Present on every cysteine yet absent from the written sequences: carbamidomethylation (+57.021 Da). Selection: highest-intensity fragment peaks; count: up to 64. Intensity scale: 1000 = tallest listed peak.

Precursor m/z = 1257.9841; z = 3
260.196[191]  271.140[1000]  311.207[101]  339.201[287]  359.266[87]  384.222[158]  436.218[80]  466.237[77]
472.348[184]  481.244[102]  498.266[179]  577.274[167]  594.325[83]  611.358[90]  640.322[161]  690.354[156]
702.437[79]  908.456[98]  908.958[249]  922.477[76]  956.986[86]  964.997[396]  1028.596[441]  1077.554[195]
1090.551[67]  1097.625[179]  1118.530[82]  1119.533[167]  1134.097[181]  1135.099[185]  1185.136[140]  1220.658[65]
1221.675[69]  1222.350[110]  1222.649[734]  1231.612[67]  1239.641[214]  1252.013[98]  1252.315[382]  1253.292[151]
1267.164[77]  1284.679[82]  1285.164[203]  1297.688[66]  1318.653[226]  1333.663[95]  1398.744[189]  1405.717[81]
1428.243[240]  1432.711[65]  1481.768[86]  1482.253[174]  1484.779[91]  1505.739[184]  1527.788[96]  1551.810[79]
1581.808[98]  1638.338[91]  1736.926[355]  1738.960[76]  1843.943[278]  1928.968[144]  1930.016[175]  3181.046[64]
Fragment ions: no ion series assigned
Candidate peptides: unidentified

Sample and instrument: The sample: method: data-dependent acquisition. The sample was digested using trypsin. Fragmented using HCD.